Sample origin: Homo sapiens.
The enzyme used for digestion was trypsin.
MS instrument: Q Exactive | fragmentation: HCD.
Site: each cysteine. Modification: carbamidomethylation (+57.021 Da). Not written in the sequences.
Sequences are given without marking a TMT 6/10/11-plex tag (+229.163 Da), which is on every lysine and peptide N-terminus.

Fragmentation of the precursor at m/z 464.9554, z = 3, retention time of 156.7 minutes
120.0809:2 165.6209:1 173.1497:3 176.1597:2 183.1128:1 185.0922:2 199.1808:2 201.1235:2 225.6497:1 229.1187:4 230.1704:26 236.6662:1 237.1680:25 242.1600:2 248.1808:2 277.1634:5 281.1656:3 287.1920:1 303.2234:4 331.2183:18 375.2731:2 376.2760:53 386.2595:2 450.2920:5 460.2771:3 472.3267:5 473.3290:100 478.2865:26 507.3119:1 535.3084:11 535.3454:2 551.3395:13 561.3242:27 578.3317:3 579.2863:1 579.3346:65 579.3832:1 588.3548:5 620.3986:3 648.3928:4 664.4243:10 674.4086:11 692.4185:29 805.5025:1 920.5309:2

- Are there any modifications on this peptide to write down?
  No, none to report.

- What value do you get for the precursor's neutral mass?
  1391.844 Da, obtained as 3 × (m/z − 1.00728).

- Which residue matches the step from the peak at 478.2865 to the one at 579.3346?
  The two peaks differ by 101.0481; this matches threonine (T), residue mass 101.0477.

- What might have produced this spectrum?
  TFTLLDPK [0.99]

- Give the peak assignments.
  376.2760 = y1; 473.3290 = y2; 237.1680 = y2(2+); 588.3548 = y3; 331.2183 = b1; 478.2865 = b2; 579.3346 = b3; 692.4185 = b4; 805.5025 = b5; 920.5309 = b6; 460.2771 = b2-H2O; 561.3242 = b3-H2O; 674.4086 = b4-H2O; 303.2234 = a1; 450.2920 = a2; 551.3395 = a3; 664.4243 = a4; 201.1235 = int. LD-CO; 229.1187 = int. LD; 120.0809 = immonium F; 230.1704 = tag ion

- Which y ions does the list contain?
  y1, y2 and y3.

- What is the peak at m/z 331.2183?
  It is b1 at m/z 331.2183: the first residue (T), charge 1+.